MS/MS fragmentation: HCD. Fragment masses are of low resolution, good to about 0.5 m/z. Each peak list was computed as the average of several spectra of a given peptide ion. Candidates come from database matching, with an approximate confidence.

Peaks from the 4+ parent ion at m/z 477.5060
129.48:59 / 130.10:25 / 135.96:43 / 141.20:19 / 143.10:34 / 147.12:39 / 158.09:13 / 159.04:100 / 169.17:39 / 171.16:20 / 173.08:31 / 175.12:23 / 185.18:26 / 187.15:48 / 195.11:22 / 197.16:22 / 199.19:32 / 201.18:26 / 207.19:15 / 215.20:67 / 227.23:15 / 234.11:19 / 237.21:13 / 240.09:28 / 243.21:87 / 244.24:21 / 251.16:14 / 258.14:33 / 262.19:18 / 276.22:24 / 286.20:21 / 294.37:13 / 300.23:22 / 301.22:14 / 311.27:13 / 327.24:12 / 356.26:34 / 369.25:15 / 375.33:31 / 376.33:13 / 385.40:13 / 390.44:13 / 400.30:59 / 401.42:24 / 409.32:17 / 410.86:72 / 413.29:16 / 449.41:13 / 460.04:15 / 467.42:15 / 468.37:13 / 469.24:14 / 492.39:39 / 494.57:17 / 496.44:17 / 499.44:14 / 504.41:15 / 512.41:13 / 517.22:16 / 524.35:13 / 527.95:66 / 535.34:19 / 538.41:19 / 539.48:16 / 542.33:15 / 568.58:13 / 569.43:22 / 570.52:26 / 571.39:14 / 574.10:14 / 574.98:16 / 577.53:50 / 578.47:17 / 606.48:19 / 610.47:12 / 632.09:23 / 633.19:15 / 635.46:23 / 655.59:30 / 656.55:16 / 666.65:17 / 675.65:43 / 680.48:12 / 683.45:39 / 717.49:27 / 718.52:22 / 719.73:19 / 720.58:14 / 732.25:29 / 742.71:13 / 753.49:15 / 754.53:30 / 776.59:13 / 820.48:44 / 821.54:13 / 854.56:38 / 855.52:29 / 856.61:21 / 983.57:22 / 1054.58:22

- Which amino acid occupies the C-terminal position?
  Lysine (K).

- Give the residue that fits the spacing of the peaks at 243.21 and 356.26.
  Observed difference: 113.05. Matching residue: leucine or isoleucine (L/I). Residue mass: 113.08.

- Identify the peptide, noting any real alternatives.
  LELLEGVVAYHNGHVEK
Match confidence: 99%

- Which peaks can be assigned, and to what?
  135.96 Y immonium | 147.12 y1 | 215.20 a2 | 243.21 b2 | 276.22 y2 | 356.26 b3 | 375.33 y3 | 410.86 y7^2 | 492.39 y8^2 | 512.41 y4 | 527.95 y9^2 | 569.43 y5 | 577.53 y10^2 | 655.59 y12^2 | 683.45 y6 | 754.53 b7 | 776.59 y14^2 | 820.48 y7 | 821.54 y7+i | 983.57 y8 | 1054.58 y9

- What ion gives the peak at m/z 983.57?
  m/z 983.57 is identified as y8, representing the last 8 residues (YHNGHVEK), charge 1+.

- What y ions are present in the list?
  y1, y2, y3, y4, y5, y6, y7, y8, y9, y10, y12 and y14.

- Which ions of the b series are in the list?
  b2, b3 and b7.